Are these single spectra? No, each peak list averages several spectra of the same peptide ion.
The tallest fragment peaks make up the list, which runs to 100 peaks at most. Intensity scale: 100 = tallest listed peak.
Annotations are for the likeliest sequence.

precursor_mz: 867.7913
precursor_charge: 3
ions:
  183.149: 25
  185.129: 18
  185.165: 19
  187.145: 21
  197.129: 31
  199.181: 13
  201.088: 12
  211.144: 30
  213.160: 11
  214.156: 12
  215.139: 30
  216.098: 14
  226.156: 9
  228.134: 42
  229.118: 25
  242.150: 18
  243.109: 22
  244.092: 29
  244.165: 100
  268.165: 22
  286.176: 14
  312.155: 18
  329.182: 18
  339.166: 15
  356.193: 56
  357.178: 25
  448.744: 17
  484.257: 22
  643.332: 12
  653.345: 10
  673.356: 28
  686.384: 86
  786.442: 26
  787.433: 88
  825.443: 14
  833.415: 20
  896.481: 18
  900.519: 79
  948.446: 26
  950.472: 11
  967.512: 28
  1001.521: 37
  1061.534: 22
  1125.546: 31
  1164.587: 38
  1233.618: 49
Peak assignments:
833.42,y7
948.45,y8 +N[Deamidated]
1061.53,y9 +L
1233.62,y11 +TA
228.13,b2 +IN
356.19,b3 +Q
825.44,b7
1001.52,y18-H2O++
339.17,b3-NH3
268.17,internal-TAL-H2O
286.18,internal-TAL
357.18,internal-LNE
Best hit: INQLLNESLMLVTALN[Deamidated]THIGYDK
Posterior probability: 90%
Modifications: deamidation on N16
Calculated monoisotopic mass: 2600.3520 Da
Protein: Fumarate hydratase class II (fumC, P05042)
Taxon: Escherichia coli
Residues whose order the peaks leave open: I1-N2, L4-E7, S8-V12, T13-A14, T17-K23

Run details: The sample material stems from Escherichia coli. Fragmentation was done with HCD.